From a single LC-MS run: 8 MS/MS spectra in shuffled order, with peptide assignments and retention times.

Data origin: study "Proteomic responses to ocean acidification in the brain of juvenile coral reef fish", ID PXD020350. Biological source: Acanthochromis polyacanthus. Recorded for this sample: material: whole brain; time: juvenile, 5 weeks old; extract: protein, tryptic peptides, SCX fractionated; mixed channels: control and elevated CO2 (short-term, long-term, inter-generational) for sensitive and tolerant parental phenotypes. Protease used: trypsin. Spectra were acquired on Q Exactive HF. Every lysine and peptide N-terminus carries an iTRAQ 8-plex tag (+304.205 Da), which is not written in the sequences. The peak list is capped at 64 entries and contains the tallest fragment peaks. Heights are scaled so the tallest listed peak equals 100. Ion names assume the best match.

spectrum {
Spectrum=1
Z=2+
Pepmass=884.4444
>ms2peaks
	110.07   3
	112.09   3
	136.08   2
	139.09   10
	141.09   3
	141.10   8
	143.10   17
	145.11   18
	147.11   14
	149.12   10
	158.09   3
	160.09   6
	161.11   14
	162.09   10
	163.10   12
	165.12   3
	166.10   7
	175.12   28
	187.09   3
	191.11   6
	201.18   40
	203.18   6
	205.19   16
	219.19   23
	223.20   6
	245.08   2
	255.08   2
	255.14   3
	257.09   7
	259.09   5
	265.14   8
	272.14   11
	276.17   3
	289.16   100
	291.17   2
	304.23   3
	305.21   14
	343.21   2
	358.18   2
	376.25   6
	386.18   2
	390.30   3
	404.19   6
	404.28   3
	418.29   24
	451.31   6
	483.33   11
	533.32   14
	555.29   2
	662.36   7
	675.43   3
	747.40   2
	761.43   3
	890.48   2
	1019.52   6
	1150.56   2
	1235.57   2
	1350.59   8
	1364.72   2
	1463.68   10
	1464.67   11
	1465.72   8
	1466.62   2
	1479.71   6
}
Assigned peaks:
175.12	y1 +R
289.16	y2 +N
404.19	y3 +N[Deamidated]
1235.57	y10
1350.59	y11 +D
418.29	b1 +I
533.32	b2 +D
662.36	b3 +E
761.43	b4 +V
890.48	b5 +E
1019.52	b6 +E
1150.56	b7 +M
1364.72	b9 +LT
1479.71	b10 +N[Deamidated]
158.09	y1-NH3
272.14	y2-NH3
386.18	y3-H2O
390.30	a1
112.09	R-NH3 immonium
Top hit: IDEVEEMLTN[Deamidated]NR
Chance of being right: 99%
RT: 37.0 min

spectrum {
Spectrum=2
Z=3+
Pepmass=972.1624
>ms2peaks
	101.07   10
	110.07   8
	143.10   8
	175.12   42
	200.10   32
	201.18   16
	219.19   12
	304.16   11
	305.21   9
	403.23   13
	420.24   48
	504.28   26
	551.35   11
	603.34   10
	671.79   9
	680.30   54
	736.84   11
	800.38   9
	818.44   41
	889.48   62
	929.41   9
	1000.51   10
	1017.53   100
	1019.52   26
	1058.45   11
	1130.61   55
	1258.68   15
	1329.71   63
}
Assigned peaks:
175.12	y1 +R
304.16	y2 +E
403.23	y3 +V
504.28	y4 +T
603.34	y5 +V
818.44	y7 +SQ
889.48	y8 +A
1017.53	y9 +Q
1130.61	y10 +I
1258.68	y11 +Q
1329.71	y12 +A
420.24	b1 +N[Deamidated]
800.38	b4 +NHE
929.41	b5 +E
1058.45	b6 +E
680.30	b9++ +VSD
736.84	b10++ +L
1000.51	y9-NH3
671.79	b9-NH3++
200.10	internal AQ
101.07	Q immonium
110.07	H immonium
305.21	intact tag
Top hit: N[Deamidated]NHEEEVSDLIAQIQASQVTVER
Chance of being right: 98%
RT: 36.3 min

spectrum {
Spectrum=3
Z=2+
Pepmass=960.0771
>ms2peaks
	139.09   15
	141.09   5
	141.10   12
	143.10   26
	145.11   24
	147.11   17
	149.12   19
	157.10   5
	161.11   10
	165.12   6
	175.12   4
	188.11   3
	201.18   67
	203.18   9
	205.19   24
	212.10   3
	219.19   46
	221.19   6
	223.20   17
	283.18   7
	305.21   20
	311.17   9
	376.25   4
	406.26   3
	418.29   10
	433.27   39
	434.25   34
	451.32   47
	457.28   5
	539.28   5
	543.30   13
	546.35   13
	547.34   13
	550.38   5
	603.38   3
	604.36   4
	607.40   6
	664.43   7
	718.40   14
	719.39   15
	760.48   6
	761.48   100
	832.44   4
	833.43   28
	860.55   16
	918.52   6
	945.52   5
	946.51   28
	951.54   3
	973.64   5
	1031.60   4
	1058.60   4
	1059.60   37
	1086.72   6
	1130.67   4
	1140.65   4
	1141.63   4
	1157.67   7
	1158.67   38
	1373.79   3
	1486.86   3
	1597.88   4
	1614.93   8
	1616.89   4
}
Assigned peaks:
451.32	y1 +K
550.38	y2 +V
607.40	y3 +G
664.43	y4 +G
761.48	y5 +P
860.55	y6 +V
973.64	y7 +I
1086.72	y8 +L
1373.79	y11 +GDN[Deamidated]
1486.86	y12 +I
433.27	b1 +Q
546.35	b2 +I
603.38	b3 +G
718.40	b4 +D
833.43	b5 +N[Deamidated]
946.51	b6 +L
1059.60	b7 +I
1158.67	b8 +V
1140.65	b8-H2O
1141.63	b8-NH3
1031.60	a7
1130.67	a8
157.10	internal GV
212.10	internal PGG
311.17	internal VPGG
305.21	intact tag
Top hit: QIGDN[Deamidated]LIVPGGVK
Chance of being right: 95%
RT: 27.8 min

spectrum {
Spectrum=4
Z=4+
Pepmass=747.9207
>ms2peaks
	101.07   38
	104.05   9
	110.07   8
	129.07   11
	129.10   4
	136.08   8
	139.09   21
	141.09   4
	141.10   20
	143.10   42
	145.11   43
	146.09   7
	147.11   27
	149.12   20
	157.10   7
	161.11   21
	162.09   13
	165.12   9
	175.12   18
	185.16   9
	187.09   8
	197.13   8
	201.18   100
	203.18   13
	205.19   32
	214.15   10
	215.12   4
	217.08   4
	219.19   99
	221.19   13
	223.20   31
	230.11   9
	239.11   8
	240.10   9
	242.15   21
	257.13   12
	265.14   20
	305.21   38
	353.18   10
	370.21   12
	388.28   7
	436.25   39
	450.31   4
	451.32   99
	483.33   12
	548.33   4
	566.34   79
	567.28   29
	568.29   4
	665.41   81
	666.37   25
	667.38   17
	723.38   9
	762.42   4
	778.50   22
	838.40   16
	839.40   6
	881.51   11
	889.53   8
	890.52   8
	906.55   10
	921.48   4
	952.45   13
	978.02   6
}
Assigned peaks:
451.32	y1 +K
566.34	y2 +D
665.41	y3 +V
778.50	y4 +I
906.55	y5 +Q
436.25	b1 +M
666.37	b3 +MV
723.38	b4 +G
838.40	b5 +N[Deamidated]
952.45	b6 +N
921.48	b11++
978.02	b12++ +L
548.33	y2-H2O
889.53	y5-NH3
370.21	internal QLQ
101.07	Q immonium
104.05	M immonium
305.21	intact tag
Top hit: MMVGN[Deamidated]NLKDTQLQQIVDK
Chance of being right: 95%
RT: 29.6 min

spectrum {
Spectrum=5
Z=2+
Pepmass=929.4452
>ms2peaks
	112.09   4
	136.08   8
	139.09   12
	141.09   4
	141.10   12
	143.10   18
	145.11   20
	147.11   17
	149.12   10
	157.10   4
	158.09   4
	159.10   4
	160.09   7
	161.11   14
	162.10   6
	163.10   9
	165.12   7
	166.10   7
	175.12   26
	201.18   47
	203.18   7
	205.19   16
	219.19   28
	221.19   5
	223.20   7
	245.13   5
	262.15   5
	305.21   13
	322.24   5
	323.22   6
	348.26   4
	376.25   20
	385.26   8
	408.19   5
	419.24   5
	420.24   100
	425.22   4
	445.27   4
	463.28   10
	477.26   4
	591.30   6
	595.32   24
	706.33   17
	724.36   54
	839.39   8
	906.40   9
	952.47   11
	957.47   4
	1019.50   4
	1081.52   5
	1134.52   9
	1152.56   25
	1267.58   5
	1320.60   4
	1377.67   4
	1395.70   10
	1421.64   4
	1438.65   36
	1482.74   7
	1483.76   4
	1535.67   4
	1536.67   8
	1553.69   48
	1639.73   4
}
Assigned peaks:
175.12	y1 +R
262.15	y2 +S
425.22	y3 +Y
595.32	y5 +GL
724.36	y6 +E
839.39	y7 +D
952.47	y8 +I
1081.52	y9 +E
1152.56	y10 +A
1267.58	y11 +D
1438.65	y13 +GN
420.24	b1 +N[Deamidated]
477.26	b2 +G
591.30	b3 +N
706.33	b4 +D
906.40	b6 +AE
1019.50	b7 +I
1134.52	b8 +D
1320.60	b10 +EG
158.09	y1-NH3
245.13	y2-NH3
408.19	y3-NH3
112.09	R-NH3 immonium
136.08	Y immonium
Top hit: N[Deamidated]GNDAEIDEGLYSR
Chance of being right: 99%
RT: 21.9 min

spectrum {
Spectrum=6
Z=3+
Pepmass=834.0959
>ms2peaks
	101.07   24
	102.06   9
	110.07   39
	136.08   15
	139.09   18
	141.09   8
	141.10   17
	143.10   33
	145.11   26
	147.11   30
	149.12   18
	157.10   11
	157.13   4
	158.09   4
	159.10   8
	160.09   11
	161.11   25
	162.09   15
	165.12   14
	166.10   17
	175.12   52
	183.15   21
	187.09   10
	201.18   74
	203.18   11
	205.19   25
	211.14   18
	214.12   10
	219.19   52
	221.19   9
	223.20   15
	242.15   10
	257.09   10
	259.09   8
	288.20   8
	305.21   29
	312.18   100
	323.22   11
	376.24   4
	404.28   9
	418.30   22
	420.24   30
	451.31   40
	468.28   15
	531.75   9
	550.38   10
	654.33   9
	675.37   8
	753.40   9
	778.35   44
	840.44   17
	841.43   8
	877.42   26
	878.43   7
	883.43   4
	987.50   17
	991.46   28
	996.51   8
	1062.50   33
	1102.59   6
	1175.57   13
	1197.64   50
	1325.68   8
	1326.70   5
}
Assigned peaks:
175.12	y1 +R
312.18	y2 +H
654.33	y5 +NID
753.40	y6 +V
840.44	y7 +S
987.50	y8 +F
1197.64	y10 +PL
1325.68	y11 +Q
420.24	b1 +N[Deamidated]
778.35	b4 +NED
877.42	b5 +V
991.46	b6 +N
1062.50	b7 +A
1175.57	b8 +I
158.09	y1-NH3
101.07	Q immonium
102.06	E immonium
110.07	H immonium
305.21	intact tag
Top hit: N[Deamidated]NEDVNAIQPLFSVNIDHR
Chance of being right: 95%
RT: 32.1 min

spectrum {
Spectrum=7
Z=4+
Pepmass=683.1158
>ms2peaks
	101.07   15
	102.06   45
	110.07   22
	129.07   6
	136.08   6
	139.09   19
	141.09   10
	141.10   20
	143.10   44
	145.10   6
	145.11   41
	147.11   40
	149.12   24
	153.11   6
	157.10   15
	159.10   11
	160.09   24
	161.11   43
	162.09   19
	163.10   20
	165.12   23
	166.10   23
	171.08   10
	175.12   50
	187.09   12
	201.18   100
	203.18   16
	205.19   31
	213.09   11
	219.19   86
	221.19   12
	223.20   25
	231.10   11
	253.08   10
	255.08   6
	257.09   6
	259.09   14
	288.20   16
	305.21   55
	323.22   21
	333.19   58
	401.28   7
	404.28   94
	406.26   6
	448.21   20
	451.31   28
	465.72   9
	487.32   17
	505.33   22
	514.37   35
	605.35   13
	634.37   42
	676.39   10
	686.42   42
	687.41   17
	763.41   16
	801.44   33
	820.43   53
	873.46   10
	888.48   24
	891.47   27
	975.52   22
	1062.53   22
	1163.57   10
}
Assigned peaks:
175.12	y1 +R
288.20	y2 +L
401.28	y3 +L
514.37	y4 +L
686.42	y6 +GD
801.44	y7 +N[Deamidated]
888.48	y8 +S
975.52	y9 +S
1062.53	y10 +S
1163.57	y11 +T
404.28	b1 +V
505.33	b2 +T
634.37	b3 +E
763.41	b4 +E
820.43	b5 +G
891.47	b6 +A
487.32	b2-H2O
873.46	b6-H2O
605.35	internal GKD
676.39	internal AGKD
102.06	E immonium
305.21	intact tag
Top hit: VTEEGAAGKDTSSSN[Deamidated]GDLLLR
Chance of being right: 98%
RT: 22.5 min

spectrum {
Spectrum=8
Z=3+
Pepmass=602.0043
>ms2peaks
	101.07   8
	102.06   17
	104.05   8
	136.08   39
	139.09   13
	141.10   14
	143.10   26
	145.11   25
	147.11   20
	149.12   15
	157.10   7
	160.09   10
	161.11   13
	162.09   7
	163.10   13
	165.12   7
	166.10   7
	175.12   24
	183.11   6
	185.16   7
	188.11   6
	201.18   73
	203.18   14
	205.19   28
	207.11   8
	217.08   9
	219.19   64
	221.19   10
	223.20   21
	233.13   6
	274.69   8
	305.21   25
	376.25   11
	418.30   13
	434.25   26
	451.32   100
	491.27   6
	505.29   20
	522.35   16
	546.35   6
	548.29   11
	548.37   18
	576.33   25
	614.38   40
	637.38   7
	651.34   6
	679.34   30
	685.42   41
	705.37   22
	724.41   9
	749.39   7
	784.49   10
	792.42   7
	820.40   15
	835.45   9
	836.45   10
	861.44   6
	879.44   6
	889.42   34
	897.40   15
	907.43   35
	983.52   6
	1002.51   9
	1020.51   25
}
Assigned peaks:
451.32	y1 +K
614.38	y2 +Y
685.42	y3 +A
784.49	y4 +V
434.25	b1 +E
505.29	b2 +A
576.33	b3 +A
705.37	b4 +E
820.40	b5 +N[Deamidated]
907.43	b6 +S
1020.51	b7 +L
889.42	b6-H2O
1002.51	b7-H2O
879.44	a6
102.06	E immonium
136.08	Y immonium
305.21	intact tag
Top hit: EAAEN[Deamidated]SLVAYK
Chance of being right: 99%
RT: 20.8 min